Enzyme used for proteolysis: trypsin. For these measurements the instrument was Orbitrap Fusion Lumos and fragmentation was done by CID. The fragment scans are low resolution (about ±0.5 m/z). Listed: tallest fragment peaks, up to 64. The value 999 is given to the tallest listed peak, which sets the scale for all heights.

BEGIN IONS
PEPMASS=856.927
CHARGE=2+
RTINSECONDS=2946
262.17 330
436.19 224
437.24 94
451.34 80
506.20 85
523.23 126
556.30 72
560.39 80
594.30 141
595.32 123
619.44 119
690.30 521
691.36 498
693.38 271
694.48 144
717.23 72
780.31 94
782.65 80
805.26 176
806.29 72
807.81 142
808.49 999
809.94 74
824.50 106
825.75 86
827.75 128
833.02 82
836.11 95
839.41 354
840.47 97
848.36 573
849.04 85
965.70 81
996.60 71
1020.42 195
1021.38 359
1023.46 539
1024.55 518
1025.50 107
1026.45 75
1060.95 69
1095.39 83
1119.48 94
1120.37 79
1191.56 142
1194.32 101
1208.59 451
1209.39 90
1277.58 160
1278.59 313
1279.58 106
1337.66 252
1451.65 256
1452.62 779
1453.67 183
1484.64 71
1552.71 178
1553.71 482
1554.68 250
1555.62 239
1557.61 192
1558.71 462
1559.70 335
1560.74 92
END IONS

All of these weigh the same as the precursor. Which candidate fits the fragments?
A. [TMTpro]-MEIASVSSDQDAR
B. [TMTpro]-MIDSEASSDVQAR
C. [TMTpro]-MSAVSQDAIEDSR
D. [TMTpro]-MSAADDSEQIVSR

Select C ([TMTpro]-MSAVSQDAIEDSR).

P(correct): 0.99
Ions assigned:
262.17	y2+
436.19	b1+
506.20	y4+
523.23	b2+
560.39	y10++
594.30	b3+
619.44	y5+
690.30	y6+
693.38	b4+
694.48	b4+ isotope
780.31	b5+
805.26	y7+
806.29	y7+ isotope
848.36	p-H2O++
1020.42	y9+
1023.46	b7+
1119.48	y10+
1120.37	y10+ isotope
1277.58	y12+
1451.65	b11+